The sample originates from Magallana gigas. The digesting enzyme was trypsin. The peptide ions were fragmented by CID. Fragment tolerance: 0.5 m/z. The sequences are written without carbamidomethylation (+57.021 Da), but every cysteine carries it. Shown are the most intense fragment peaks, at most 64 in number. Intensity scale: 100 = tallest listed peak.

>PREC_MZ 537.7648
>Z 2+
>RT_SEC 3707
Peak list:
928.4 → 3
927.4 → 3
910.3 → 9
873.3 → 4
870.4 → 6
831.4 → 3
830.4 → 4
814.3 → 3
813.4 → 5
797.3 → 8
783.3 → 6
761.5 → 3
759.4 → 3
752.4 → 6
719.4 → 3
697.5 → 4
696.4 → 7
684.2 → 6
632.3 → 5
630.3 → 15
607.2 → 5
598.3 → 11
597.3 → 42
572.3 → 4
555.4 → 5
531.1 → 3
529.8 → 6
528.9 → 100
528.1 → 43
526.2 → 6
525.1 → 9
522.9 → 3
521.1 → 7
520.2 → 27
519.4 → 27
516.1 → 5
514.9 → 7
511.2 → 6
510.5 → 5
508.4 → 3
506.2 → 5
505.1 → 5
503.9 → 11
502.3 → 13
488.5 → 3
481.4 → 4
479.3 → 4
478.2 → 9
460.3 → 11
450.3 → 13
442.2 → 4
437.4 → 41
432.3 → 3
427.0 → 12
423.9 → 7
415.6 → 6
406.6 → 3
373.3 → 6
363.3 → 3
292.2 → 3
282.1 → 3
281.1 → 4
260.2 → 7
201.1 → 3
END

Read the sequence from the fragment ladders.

The precursor m/z of 537.7648 at charge 2+ translates to a neutral mass of 1073.515 Da.

The y ions, taken from the C-terminus, build up from water plus a proton (19.018):
y(n) 363.3: +344.3 = residues not identified by this step
y(n) 450.3: +87.0 = S
y(n) 597.3: +147.0 = F
y(n) 696.4: +99.1 = V
y(n) 783.3: +86.9 = S
y(n) 870.4: +87.1 = S
y(n) 927.4: +57.0 = G
Remaining mass between the last y ion and MH+: 147.1 = F

b ions, from the N-terminus, starting at a proton (1.007):
b(n) 292.2: +291.2 = perhaps C(+57.02) + M, or K/Q + Y (order unknown)
b(n) 478.2: +186.0 = perhaps W, or A + D, or E + G, or S + V (order unknown)
b(n) 813.4: +335.2 = residues not identified by this step
Step from the final b ion to the whole peptide (MH+ - H2O): 243.1 = perhaps D + K/Q, or E + N, or G + W, or R + S (order unknown)

b 813.4 plus y 363.3 differs from the neutral mass plus two protons by 101.2 = T

These singly charged ions give only part of the sequence: FGSSVFST[gap 243.1].

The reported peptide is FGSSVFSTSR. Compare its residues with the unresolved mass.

243.1 = SR (calculated 243.133)
Its calculated mass is 1073.514 Da, and the precursor gives 1073.515.

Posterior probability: 99%
Assignments: 292.2 is b(3), 363.3 is y(3), 427.0 is y(8)-H2O++, 432.3 is y(4)-H2O, 450.3 is y(4), 460.3 is b(5)-H2O, 478.2 is b(5), 479.3 is b(5) 13C, 528.9 is prec-H2O++, 597.3 is y(5), 598.3 is y(5) 13C, 607.2 is b(6)-H2O, 696.4 is y(6), 697.5 is y(6) 13C, 783.3 is y(7), 813.4 is b(8), 814.3 is b(8) 13C, 870.4 is y(8), 910.3 is y(9)-NH3, 927.4 is y(9)